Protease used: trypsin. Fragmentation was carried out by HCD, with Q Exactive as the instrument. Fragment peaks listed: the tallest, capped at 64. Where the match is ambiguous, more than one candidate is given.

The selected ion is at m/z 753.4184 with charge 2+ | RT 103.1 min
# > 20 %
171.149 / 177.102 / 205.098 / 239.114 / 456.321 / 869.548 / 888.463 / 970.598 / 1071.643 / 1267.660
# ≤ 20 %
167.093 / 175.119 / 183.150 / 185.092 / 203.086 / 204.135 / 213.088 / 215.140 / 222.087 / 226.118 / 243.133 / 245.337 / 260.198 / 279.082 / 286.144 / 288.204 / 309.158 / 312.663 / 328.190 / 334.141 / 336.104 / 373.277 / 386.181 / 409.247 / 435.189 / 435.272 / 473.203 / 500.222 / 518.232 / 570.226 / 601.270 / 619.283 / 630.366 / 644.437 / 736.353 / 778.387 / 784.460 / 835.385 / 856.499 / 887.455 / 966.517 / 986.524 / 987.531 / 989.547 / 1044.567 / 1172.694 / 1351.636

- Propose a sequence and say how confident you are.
  GFETTTPQTAVLIK
Posterior probability: 0.90
Also possible: none

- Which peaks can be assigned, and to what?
  - 260.20: y_2
- 644.44: y_6
- 869.55: y_8
- 970.60: y_9
- 1071.64: y_10
- 1172.69: y_11
- 205.10: b_2
- 334.14: b_3
- 435.19: b_4
- 518.23: b_5-18
- 177.10: a_2